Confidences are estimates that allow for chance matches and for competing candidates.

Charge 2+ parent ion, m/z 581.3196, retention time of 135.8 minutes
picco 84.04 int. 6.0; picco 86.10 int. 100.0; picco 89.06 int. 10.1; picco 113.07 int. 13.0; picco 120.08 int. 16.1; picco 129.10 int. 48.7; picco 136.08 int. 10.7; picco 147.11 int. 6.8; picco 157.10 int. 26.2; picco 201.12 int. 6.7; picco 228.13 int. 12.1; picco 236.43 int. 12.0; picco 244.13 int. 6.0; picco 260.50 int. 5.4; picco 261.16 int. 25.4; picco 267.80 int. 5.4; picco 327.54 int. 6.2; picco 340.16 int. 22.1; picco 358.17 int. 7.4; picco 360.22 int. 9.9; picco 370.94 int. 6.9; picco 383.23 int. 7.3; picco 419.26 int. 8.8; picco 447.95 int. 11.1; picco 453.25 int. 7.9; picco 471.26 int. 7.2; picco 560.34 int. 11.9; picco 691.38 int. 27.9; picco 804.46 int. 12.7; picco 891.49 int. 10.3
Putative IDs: {"[+43.0058]-LNSLMSLVNK": "fairly high"}
Mods: carbamylation on the N-terminus
Molecular formula: C49H88N14O16S
Theoretical neutral mass: 1160.6223 Da
Precursor mass error: +2.0 ppm
Share of listed intensity explained: 72%
Bond coverage: 8 of 9
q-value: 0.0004
Stretches of unproven order: S6-L7
Fragment matches:
picco 84.04 int. 6.0 (unassigned); picco 86.10 int. 100.0 (Imm-L/I); picco 89.06 int. 10.1 (unassigned); picco 113.07 int. 13.0 (unassigned); picco 120.08 int. 16.1 (unassigned); picco 129.10 int. 48.7 (a1); picco 136.08 int. 10.7 (unassigned); picco 147.11 int. 6.8 (y1); picco 157.10 int. 26.2 (b1); picco 201.12 int. 6.7 (internal SL); picco 228.13 int. 12.1 (unassigned); picco 236.43 int. 12.0 (unassigned); picco 244.13 int. 6.0 (y2-NH3); picco 260.50 int. 5.4 (unassigned); picco 261.16 int. 25.4 (y2); picco 267.80 int. 5.4 (unassigned); picco 327.54 int. 6.2 (unassigned); picco 340.16 int. 22.1 (b3-H2O); picco 358.17 int. 7.4 (b3); picco 360.22 int. 9.9 (y3); picco 370.94 int. 6.9 (unassigned); picco 383.23 int. 7.3 (unassigned); picco 419.26 int. 8.8 (unassigned); picco 447.95 int. 11.1 (unassigned); picco 453.25 int. 7.9 (b4-H2O); picco 471.26 int. 7.2 (b4); picco 560.34 int. 11.9 (y5); picco 691.38 int. 27.9 (y6); picco 804.46 int. 12.7 (y7); picco 891.49 int. 10.3 (y8)

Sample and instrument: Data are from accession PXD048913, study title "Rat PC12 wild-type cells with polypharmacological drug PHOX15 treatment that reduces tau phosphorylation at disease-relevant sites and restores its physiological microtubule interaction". Sample origin: Rattus norvegicus. enzyme=trypsin. Instrument | Q Exactive.